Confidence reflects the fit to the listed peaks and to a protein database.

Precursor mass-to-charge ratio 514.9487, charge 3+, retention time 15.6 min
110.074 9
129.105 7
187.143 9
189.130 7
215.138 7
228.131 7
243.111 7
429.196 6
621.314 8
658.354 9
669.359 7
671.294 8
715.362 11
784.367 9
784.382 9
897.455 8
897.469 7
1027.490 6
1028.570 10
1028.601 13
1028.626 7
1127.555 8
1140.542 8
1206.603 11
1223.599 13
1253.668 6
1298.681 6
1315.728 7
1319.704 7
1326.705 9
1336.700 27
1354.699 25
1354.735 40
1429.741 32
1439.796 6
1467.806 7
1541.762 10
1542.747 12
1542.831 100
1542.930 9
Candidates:
1) INQYHQLKDITLG | almost certain
PTMs: none
Monoisotopic mass: 1541.8202 Da
Share of listed intensity explained: 54%
Backbone bonds with an ion: 7 of 12
Protein's organism: Homo sapiens
Residues whose order the peaks leave open: Q3-Q6, K8-I10
Ion assignments:
110.074 9 H immonium
129.105 7 unknown
187.143 9 unknown
189.130 7 unknown
215.138 7 unknown
228.131 7 b2
243.111 7 unknown
429.196 6 unknown
621.314 8 unknown
658.354 9 y11++
669.359 7 b11-NH3++
671.294 8 unknown
715.362 11 y12++
784.367 9 b6
784.382 9 unknown
897.455 8 b7
897.469 7 unknown
1027.490 6 unknown
1028.570 10 unknown
1028.601 13 unknown
1028.626 7 unknown
1127.555 8 unknown
1140.542 8 unknown
1206.603 11 unknown
1223.599 13 unknown
1253.668 6 b10
1298.681 6 y11-NH3
1315.728 7 unknown
1319.704 7 unknown
1326.705 9 a11
1336.700 27 b11-H2O
1354.699 25 b11
1354.735 40 unknown
1429.741 32 y12
1439.796 6 a12
1467.806 7 b12
1541.762 10 unknown
1542.747 12 unknown
1542.831 100 p
1542.930 9 unknown

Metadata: Material from Homo sapiens was analysed. Sample details: run type: fraction series; strain: IHW09084; material: HLA-homozygous B lymphoblastoid cells; medium: RPMI with 15% fetal bovine serum and sodium pyruvate; extract: HLA-DQ-bound peptides (SPVL3 antibody affinity eluate); fraction: RP-HPLC fraction 20. Peptides analyzed as is, no protease digest. The experiment used TripleTOF 5600 as its mass spectrometer.